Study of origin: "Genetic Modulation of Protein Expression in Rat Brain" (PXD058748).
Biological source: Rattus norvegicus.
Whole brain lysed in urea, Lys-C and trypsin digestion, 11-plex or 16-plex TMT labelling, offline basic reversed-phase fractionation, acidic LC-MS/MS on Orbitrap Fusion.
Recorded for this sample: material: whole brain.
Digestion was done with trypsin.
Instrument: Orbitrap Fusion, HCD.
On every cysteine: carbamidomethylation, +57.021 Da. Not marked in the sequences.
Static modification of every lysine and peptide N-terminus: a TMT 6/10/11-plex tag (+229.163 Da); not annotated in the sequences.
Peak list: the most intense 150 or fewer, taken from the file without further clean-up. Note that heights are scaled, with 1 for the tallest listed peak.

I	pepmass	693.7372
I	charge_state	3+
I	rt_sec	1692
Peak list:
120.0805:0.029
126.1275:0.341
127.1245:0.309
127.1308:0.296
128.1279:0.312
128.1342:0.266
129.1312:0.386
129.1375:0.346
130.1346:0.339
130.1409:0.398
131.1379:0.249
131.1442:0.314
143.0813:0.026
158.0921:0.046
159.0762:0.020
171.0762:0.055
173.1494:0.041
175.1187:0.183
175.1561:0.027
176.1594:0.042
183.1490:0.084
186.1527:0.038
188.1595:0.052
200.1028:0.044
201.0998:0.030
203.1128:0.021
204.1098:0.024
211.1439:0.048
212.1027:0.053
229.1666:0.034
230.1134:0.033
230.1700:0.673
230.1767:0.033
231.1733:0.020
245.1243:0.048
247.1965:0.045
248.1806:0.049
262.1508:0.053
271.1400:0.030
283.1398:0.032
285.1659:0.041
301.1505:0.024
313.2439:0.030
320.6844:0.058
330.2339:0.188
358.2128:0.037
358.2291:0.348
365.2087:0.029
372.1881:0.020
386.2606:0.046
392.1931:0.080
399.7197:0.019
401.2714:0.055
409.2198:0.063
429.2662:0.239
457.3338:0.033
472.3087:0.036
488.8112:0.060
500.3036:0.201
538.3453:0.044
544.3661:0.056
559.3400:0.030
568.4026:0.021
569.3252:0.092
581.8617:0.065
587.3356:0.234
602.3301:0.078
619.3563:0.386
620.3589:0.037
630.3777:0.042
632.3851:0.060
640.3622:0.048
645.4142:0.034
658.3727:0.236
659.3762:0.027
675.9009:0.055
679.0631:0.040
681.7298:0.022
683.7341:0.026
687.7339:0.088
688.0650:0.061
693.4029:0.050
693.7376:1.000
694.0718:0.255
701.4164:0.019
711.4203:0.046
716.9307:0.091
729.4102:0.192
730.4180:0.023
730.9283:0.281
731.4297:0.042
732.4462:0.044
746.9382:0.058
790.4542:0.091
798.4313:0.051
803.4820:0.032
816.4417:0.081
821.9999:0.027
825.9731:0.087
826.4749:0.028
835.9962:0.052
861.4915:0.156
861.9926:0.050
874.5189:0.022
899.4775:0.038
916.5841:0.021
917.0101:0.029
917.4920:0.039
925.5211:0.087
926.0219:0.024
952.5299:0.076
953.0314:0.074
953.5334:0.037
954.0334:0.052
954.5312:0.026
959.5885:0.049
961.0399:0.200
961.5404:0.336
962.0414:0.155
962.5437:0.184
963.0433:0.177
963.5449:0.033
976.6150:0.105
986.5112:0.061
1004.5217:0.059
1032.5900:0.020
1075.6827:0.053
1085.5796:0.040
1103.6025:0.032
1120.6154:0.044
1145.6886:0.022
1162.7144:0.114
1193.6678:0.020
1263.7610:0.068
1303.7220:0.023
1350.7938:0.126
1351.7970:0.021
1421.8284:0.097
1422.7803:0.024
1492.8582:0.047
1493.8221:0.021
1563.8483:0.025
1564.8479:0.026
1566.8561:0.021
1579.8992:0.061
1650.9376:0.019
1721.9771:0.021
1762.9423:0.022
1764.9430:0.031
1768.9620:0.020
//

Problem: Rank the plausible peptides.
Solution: QAASAASTSVKPIFSR
Certainty: very strong

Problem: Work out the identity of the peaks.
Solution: immonium F = 120.0805 | reporter = 126.1275 | reporter = 127.1245 | reporter = 127.1308 | reporter = 128.1279 | reporter = 128.1342 | reporter = 129.1312 | reporter = 129.1375 | reporter = 130.1346 | reporter = 130.1409 | reporter = 131.1379 | reporter = 131.1442 | int. AA = 143.0813 | y1-NH3+ = 158.0921 | int. AS = 159.0762 | y1+ = 175.1187 | int. PI-CO = 183.1490 | int. PI = 211.1439 | int. AAS-H2O = 212.1027 | int. AAS = 230.1134 | tag ion = 230.1700 | tag ion 13C = 231.1733 | y2-NH3+ = 245.1243 | y2+ = 262.1508 | int. AASA = 301.1505 | a1+ = 330.2339 | int. PIF = 358.2128 | b1+ = 358.2291 | y3-NH3+ = 392.1931 | a2+ = 401.2714 | y3+ = 409.2198 | b2+ = 429.2662 | int. VK = 457.3338 | a3+ = 472.3087 | y6++ = 488.8112 | b3+ = 500.3036 | y7++ = 538.3453 | int. SVK = 544.3661 | a4+ = 559.3400 | int. KPI = 568.4026 | b4-H2O+ = 569.3252 | y8++ = 581.8617 | b4+ = 587.3356 | y5-NH3+ = 602.3301 | y5+ = 619.3563 | y5+ 13C = 620.3589 | a5+ = 630.3777 | y9++ = 632.3851 | b5-H2O+ = 640.3622 | int. TSVK = 645.4142 | b5+ = 658.3727 | b5+ 13C = 659.3762 | y10++ = 675.9009 | precursor-H2O+++ = 687.7339 | precursor-H2O+++ 13C = 688.0650 | precursor+++ = 693.7376 | precursor+++ 13C = 694.0718 | a6+ = 701.4164 | y11++ = 711.4203 | b6+ = 729.4102 | b6+ 13C = 730.4180 | b11++ = 730.9283 | b11++ 13C = 731.4297 | y12++ = 746.9382 | y13++ = 790.4542 | b7-H2O+ = 798.4313 | b7+ = 816.4417 | y14++ = 825.9731 | y14++ 13C = 826.4749 | b13++ = 835.9962 | y15++ = 861.4915 | y15++ 13C = 861.9926 | b8-H2O+ = 899.4775 | b8+ = 917.4920 | y6-NH3+ = 959.5885 | y6+ = 976.6150 | b9-H2O+ = 986.5112 | b9+ = 1004.5217 | y7+ = 1075.6827 | b10-H2O+ = 1085.5796 | y8-NH3+ = 1145.6886 | y8+ = 1162.7144 | y9+ = 1263.7610 | y10+ = 1350.7938 | y10+ 13C = 1351.7970 | y11+ = 1421.8284 | y12+ = 1492.8582 | y13+ = 1579.8992 | y14+ = 1650.9376 | y15+ = 1721.9771